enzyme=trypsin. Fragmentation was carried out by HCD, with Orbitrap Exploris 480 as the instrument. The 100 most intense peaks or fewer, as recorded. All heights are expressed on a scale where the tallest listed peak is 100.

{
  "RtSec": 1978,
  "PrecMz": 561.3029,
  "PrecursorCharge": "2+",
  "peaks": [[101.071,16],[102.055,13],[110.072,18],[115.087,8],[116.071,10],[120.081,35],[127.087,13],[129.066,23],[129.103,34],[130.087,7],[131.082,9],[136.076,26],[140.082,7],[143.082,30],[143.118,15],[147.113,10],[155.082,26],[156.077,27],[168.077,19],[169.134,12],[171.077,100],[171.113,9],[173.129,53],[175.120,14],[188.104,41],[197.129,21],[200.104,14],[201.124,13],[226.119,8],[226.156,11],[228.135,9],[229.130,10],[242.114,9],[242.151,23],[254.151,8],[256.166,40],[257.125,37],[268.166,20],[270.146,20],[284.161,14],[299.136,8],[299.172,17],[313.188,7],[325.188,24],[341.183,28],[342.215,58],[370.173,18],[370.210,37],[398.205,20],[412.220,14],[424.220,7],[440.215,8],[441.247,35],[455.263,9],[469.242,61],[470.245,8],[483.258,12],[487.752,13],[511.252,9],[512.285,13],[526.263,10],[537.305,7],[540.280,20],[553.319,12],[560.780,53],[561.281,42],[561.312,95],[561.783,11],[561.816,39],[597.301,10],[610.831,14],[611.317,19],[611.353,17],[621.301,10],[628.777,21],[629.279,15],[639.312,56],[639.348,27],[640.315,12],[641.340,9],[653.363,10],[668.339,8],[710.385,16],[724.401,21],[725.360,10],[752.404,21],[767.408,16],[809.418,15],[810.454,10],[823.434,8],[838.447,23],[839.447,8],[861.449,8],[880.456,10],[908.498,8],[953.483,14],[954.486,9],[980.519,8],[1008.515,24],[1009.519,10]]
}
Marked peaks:
147.113 y1 +K
270.146 b3 +ATP
341.183 b4 +A
469.242 b5 +Q
540.280 b6 +A
668.339 b7 +Q
838.447 b9 +AV
129.103 y1-H2O
130.087 y1-NH3
155.082 b2-H2O
242.151 a3
313.188 a4
441.247 a5
512.285 a6
810.454 a9
561.312 precursor 2+
101.071 imm. Q
110.072 imm. H
470.245 b5 isotope
561.816 precursor 2+ isotope
839.447 b9 isotope
Best candidate: ATPAQAQAVHK
Est. probability: 0.70
Close rivals: none
Precursor neutral mass: 1120.591 Da